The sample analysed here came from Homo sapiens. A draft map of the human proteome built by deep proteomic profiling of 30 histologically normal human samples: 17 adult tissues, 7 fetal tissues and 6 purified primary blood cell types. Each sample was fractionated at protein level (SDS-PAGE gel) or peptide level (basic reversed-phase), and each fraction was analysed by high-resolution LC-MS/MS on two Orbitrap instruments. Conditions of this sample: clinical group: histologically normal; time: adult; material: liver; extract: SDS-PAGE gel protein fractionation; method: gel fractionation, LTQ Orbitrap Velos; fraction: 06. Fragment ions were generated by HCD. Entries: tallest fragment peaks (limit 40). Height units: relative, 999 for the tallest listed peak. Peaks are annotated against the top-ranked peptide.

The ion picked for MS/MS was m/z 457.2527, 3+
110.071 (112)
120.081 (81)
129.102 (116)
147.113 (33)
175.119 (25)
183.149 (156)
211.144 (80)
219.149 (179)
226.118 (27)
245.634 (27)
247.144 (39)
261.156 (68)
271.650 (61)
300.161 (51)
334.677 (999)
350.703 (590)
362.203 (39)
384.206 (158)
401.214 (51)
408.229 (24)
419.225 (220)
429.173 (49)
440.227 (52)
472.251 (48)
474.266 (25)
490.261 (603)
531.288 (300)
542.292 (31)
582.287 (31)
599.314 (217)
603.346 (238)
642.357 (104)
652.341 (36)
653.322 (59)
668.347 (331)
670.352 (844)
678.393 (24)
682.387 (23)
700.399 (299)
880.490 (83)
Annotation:
- 147.11: y_1
- 261.16: y_2
- 362.20: y_3
- 419.23: y_4
- 490.26: y_5
- 245.63: y_5^2+
- 603.35: y_6
- 700.40: y_7
- 350.70: y_7^2+
- 542.29: b_5
- 271.65: b_5^2+
- 599.31: b_6
- 300.16: b_6^2+
- 670.35: b_7
- 384.21: b_8^2+
- 880.49: b_9
- 129.10: y_1-H2O
- 401.21: y_4-H2O
- 472.25: y_5-H2O
- 682.39: y_7-H2O
- 582.29: b_6-NH3
- 652.34: b_7-H2O
- 653.32: b_7-NH3
- 642.36: a_7
- 183.15: internal PL-CO
- 211.14: internal PL
- 226.12: internal GAP
Possible identities:
- KLDQGGAPLAGTNK	0.99
Calculated mass: 1368.7361 Da | Precursor error: +0.1 ppm | Intensity explained: 66% | Protein: Fructose-bisphosphate aldolase B (ALDOB, P05062) | Organism: Homo sapiens | Neutral mass: 1368.736 Da